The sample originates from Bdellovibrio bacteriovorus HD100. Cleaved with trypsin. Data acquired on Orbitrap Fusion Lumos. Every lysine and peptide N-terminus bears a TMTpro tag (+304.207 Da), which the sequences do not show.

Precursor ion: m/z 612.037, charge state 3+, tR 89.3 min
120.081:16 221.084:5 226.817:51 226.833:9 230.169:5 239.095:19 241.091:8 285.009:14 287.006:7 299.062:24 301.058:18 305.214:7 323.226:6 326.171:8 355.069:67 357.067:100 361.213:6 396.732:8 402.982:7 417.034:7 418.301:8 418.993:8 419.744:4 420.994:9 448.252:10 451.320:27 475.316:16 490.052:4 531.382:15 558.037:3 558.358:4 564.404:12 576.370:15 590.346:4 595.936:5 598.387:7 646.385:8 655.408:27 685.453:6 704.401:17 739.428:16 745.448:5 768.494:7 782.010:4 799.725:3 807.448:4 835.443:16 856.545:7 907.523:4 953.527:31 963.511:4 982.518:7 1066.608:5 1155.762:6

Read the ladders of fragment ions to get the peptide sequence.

In neutral form, the 3+ precursor at m/z 612.037 has a mass of 1833.089 Da.

y fragments, read from the C-terminus, starting with one water and one proton (19.018):
y1 451.320: +432.302 = K(+304.21)
y2 598.387: +147.067 = F
y3 655.408: +57.021 = G
y4 768.494: +113.086 = L/I
From the last y ion up to MH+: 1065.60 = a gap (residues unknown)

Stepping through the b ions from the N-terminus, beginning from a proton (1.007):
b2 475.316: +474.309 = a gap (could be A + V, or G + L/I, after taking off the terminal +304.21, in either order)
b3 576.370: +101.054 = T
b4 739.428: +163.058 = Y
b6 953.527: +214.099 = a gap (could be D + V, in either order)
b7 1066.608: +113.081 = L/I

These singly charged ions give only part of the sequence: [gap 474.309]TY[gap 214.099]LLGFK. L stands for leucine or isoleucine, which have the same mass.

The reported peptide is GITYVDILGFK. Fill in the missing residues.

(tmtpro)-GI weighs 474.313, for the gap of 474.309.
VD weighs 214.095, for the gap of 214.099.
Calculated mass 1833.090 Da; observed 1833.089 Da.

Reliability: firm
Annotation: 451.320 (y1), 598.387 (y2), 655.408 (y3), 768.494 (y4), 475.316 (b2), 576.370 (b3), 739.428 (b4), 953.527 (b6), 1066.608 (b7), 558.358 (b3-H2O), 120.081 (F immonium), 305.214 (whole tag)